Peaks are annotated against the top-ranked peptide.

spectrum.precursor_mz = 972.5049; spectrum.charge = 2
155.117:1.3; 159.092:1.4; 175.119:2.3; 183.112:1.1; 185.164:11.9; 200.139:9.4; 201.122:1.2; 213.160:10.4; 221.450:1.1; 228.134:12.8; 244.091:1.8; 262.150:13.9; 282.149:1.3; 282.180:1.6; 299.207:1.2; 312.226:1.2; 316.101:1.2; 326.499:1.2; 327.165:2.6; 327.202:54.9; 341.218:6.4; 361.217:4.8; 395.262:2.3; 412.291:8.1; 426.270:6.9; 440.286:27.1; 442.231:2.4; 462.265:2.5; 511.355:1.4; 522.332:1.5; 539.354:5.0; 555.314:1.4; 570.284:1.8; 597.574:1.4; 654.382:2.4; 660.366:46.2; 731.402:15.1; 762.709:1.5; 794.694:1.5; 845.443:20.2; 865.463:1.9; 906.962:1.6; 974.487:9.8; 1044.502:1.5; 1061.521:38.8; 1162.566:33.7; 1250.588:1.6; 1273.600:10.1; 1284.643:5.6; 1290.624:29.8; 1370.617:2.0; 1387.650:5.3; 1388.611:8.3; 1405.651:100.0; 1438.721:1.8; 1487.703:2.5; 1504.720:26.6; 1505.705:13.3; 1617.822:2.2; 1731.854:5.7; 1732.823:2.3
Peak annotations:
* 175.12 = y1
* 262.15 = y2
* 361.22 = y3
* 462.27 = y4
* 660.37 = y6
* 731.40 = y7
* 845.44 = y8
* 974.49 = y9
* 1061.52 = y10
* 1162.57 = y11
* 1290.62 = y12
* 1405.65 = y13
* 1504.72 = y14
* 1731.85 = y16
* 213.16 = b2
* 327.20 = b3
* 440.29 = b4
* 539.35 = b5
* 654.38 = b6
* 1284.64 = b12
* 1044.50 = y10-17
* 1273.60 = y12-17
* 1387.65 = y13-18
* 1487.70 = y14-17
* 522.33 = b5-17
* 185.16 = a2
* 299.21 = a3
* 412.29 = a4
* 511.36 = a5
* 183.11 = int(TV-18)
* 200.14 = int(IN-28)
* 201.12 = int(TV)
* 228.13 = int(IN)
* 244.09 = int(DQ)
* 341.22 = int(INL)
* 442.23 = int(NLVD)
Candidates: {"VINLVDQTSENAPTTVSR": "confident"}
PTMs: none
Precursor error: -0.4 ppm
Share of listed intensity explained: 89%
Bond coverage: 15 of 17
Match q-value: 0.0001
Protein: Serine/threonine-protein kinase/endoribonuclease IRE1 (ERN1, O75460)
Protein positions: 403-420
Taxon: Homo sapiens
Neutral mass: 1942.995 Da
Order not fixed by the main ion series: V1-I2, P13-T14

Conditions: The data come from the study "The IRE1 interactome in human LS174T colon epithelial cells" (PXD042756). Sample organism: Homo sapiens. Sample conditions: strain: LS174T; material: colon epithelial cell line. The digesting enzyme was trypsin. For these measurements the instrument was Q Exactive. The peak lists were processed by MaxQuant, which moves fragments of known charge to their 1+ m/z.